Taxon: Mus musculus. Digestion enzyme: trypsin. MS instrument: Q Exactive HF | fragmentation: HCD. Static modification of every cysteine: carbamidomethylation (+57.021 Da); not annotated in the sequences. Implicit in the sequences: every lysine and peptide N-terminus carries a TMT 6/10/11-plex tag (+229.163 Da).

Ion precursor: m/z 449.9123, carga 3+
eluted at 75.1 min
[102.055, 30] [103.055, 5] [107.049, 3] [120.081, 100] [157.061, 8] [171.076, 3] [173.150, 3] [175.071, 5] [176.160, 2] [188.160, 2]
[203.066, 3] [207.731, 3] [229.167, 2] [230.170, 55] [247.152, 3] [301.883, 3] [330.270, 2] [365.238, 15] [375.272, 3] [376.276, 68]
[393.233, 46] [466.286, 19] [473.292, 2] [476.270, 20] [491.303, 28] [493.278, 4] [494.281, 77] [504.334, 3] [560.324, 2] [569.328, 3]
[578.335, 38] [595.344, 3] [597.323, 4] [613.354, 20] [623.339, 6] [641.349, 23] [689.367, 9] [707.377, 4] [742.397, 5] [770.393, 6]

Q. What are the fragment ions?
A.
y1 +K	376.28
y2 +D	491.30
y3 +S	578.34
y4 +E	707.38
b1 +Y	393.23
b2 +T	494.28
b3 +F	641.35
b4 +E	770.39
y2-H2O	473.29
y3-H2O	560.32
y4-H2O	689.37
b2-H2O	476.27
b3-H2O	623.34
a1	365.24
a2	466.29
a3	613.35
a4	742.40
int(SD-CO)	175.07
int(SD)	203.07
E immonium	102.06
F immonium	120.08
tag ion	230.17

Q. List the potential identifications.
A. YTFESDK [secure]